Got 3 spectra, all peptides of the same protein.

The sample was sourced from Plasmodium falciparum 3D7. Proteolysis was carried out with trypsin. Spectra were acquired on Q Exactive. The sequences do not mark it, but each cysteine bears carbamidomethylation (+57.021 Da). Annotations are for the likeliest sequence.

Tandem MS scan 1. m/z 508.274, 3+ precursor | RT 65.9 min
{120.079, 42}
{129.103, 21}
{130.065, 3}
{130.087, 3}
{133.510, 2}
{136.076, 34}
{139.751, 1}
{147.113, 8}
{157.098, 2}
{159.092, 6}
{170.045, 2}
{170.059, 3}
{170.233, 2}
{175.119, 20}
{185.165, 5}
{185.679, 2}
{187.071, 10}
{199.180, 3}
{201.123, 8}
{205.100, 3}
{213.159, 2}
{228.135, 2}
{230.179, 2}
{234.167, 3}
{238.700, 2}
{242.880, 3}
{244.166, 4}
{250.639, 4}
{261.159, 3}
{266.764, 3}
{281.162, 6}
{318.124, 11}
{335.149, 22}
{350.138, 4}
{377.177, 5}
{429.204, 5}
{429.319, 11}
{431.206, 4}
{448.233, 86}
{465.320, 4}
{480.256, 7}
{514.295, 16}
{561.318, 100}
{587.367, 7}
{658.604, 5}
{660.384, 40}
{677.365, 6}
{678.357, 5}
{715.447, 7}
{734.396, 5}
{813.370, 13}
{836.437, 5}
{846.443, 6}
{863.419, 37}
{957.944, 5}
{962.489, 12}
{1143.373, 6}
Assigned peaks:
136.076	immonium Y
175.119	y1
185.165	int. VL-CO
187.071	int. GE
213.159	int. VL
281.162	y4^2+
318.124	y2-NH3
335.149	y2
431.206	y3-NH3
448.233	y3
514.295	b6
561.318	y4
660.384	y5
677.365	b7
734.396	b8
846.443	y7
863.419	b9
962.489	b10
Assignment: KLGSGAYGEVLLCR (very high)

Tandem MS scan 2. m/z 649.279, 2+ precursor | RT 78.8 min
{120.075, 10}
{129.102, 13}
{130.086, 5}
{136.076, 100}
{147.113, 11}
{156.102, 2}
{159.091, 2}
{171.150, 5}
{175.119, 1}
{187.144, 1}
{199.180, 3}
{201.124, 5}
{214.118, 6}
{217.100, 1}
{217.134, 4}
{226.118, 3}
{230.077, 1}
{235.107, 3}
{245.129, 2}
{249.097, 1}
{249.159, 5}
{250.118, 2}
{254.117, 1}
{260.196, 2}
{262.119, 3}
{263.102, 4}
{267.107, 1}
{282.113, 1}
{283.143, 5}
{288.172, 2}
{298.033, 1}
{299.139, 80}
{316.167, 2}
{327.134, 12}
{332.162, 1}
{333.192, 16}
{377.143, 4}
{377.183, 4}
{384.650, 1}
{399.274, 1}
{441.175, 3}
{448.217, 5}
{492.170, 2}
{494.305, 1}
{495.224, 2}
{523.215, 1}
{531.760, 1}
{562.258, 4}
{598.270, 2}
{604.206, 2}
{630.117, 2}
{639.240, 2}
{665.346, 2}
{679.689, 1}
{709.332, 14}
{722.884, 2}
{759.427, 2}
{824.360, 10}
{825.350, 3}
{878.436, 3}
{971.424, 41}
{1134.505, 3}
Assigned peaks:
129.102	y1-H2O
130.086	y1-NH3
136.076	immonium Y
147.113	y1
159.091	immonium W
230.077	int. ND
235.107	int. FD-CO
262.119	int. FN
263.102	int. FD
299.139	a2
316.167	y2-NH3
327.134	b2
333.192	y2
377.143	int. DFN
448.217	y3
492.170	int. DFND
562.258	y4
709.332	y5
824.360	y6
971.424	y7
1134.505	y8
Assignment: YYFDFNDWK (very high)

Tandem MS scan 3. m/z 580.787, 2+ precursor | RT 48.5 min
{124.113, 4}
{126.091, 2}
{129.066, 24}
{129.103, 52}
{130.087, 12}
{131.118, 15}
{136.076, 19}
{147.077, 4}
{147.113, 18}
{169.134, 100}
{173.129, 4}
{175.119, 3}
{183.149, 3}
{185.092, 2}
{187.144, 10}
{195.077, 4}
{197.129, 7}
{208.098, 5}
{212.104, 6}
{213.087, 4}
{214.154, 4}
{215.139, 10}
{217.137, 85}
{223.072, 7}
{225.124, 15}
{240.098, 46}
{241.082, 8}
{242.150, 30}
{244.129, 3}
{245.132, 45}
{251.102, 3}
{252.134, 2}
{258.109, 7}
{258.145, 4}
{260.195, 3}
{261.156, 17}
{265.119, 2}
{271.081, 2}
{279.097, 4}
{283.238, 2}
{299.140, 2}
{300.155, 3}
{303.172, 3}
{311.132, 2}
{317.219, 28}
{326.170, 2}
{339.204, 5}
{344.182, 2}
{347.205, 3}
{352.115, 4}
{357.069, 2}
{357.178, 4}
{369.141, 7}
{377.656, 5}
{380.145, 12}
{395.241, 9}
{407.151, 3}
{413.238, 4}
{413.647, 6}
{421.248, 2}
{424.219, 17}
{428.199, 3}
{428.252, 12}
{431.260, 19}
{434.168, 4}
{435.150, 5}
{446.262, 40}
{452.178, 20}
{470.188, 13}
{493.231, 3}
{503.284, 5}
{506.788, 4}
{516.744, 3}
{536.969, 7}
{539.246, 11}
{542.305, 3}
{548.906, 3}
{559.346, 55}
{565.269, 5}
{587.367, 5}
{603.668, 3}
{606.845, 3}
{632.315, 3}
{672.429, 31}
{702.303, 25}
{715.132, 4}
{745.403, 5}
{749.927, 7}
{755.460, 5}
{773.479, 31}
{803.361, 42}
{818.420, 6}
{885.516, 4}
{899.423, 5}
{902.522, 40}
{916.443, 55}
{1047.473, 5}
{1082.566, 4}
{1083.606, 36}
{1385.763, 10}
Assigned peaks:
129.103	y1-H2O
130.087	y1-NH3
136.076	immonium Y
147.113	y1
217.137	a2
244.129	y2-NH3
245.132	b2
261.156	y2
380.145	int. TYD
424.219	y3
493.231	int. LTYD
539.246	y4
702.303	y5
803.361	y6
916.443	y7
1047.473	y8
Assignment: LMLTYDYNK (very high)
Apparently also in the isolation window: EQETLIEGLK (2+), giving b2 258.109, y2 260.195, y3 317.219, y4 446.262, y5 559.346, y6 672.429, y7 773.479, y8 902.522

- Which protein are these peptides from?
  Calcium-dependent protein kinase 1 (CDPK1, P62344).

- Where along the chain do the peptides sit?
  KLGSGAYGEVLLCR (61-74), YYFDFNDWK (284-292), LMLTYDYNK (304-312).

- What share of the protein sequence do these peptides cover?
  Sequence coverage is 6% (32 of 524 residues).